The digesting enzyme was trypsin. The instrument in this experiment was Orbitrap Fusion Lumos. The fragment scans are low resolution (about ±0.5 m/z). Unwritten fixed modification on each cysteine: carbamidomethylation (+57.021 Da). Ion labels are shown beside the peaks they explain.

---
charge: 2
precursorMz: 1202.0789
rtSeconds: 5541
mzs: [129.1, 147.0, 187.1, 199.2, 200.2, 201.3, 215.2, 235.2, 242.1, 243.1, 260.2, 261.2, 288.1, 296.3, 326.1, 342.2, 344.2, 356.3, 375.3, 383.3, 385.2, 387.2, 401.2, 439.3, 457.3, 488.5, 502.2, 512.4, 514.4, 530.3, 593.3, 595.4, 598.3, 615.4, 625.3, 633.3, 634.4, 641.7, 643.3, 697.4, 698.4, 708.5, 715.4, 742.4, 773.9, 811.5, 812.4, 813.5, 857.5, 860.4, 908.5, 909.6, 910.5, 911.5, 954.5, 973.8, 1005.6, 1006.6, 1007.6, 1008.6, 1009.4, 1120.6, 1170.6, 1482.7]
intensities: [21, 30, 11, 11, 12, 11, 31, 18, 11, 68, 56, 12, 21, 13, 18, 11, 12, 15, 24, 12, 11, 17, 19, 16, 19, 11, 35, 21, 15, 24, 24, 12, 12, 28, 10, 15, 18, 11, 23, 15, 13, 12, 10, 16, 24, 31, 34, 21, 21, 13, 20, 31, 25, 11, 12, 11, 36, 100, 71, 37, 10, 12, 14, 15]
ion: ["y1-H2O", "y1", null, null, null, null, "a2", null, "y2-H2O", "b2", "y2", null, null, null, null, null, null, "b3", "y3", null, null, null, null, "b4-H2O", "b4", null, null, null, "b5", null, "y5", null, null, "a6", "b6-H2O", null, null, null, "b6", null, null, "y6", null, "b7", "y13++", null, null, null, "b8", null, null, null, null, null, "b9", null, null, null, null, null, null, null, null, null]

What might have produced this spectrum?
1. LEITGEVDPHTGWIM(ox)DFADLK, firm

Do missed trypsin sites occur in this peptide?
There are none.

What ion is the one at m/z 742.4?
The identity of the m/z 742.4 peak is b7: the first 7 residues (LEITGEV), charge 1+.